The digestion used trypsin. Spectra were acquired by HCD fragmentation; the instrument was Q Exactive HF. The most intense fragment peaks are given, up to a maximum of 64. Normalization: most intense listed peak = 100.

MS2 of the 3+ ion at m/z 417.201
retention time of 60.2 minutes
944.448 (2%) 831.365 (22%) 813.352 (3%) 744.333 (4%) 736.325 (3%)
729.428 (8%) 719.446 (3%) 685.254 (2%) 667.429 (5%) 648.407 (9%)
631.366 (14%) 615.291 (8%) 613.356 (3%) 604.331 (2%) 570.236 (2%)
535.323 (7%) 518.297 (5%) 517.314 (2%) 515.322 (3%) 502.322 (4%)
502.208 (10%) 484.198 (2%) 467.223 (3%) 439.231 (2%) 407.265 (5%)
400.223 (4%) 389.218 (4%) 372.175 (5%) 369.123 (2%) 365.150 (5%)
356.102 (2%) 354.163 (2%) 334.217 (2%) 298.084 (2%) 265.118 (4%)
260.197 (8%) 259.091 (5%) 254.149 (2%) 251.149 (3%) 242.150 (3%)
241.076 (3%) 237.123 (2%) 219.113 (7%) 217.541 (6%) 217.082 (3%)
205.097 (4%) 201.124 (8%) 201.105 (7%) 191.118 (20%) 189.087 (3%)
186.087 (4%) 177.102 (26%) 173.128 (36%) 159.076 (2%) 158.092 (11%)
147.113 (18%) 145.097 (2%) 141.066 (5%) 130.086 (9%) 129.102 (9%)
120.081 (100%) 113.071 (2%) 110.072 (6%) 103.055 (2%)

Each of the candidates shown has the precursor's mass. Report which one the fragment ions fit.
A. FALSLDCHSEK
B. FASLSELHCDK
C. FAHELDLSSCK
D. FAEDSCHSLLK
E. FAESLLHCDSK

Result: B, FASLSELHCDK. Matched b and y ion counts: 3 for A, 8 for B, 2 for C, 3 for D and 2 for E.

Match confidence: confident, 99%
Fragment ions: 110.072 [imm(H)] | 120.081 [imm(F)] | 129.102 [y1-H2O] | 130.086 [y1-NH3] | 141.066 [int(AS-H2O)] | 147.113 [y1] | 159.076 [int(AS)] | 173.128 [int(SL-CO)] | 189.087 [int(SE-CO)] | 191.118 [a2] | 201.124 [int(SL)] | 217.082 [int(SE)] | 219.113 [b2] | 241.076 [int(HC)] | 251.149 [int(LH)] | 356.102 [int(HCD)] | 365.150 [y3] | 467.223 [int(SELH)] | 484.198 [y4-H2O] | 502.208 [y4] | 615.291 [y5] | 744.333 [y6] | 813.352 [y7-H2O] | 831.365 [y7] | 944.448 [y8]